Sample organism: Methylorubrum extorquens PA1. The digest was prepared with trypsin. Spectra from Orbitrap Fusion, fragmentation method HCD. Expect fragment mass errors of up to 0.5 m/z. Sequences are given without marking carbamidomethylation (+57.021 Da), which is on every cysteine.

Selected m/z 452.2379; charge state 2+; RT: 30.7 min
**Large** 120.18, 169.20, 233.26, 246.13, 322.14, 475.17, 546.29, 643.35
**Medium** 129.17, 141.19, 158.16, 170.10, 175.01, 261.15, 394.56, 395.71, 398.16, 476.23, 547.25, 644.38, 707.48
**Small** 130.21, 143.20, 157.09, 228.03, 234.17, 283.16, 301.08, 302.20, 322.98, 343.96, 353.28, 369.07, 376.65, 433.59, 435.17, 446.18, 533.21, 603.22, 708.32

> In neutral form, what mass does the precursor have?
902.461 Da, where the mass equals 2 times (m/z − 1.00728).

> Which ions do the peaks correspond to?
ion	m/z
y1	175.01
y2	246.13
y5	475.17
y6	546.29
y7	643.35
y7 2+	322.14
y8 2+	395.71
b2	261.15
y1-H2O	157.09
y1-NH3	158.16
y2-H2O	228.03
a2	233.26
Imm-F	120.18
y5 isotope	476.23
y6 isotope	547.25
y7 isotope	644.38

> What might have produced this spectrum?
LFPAGGDAR (prob. 99%)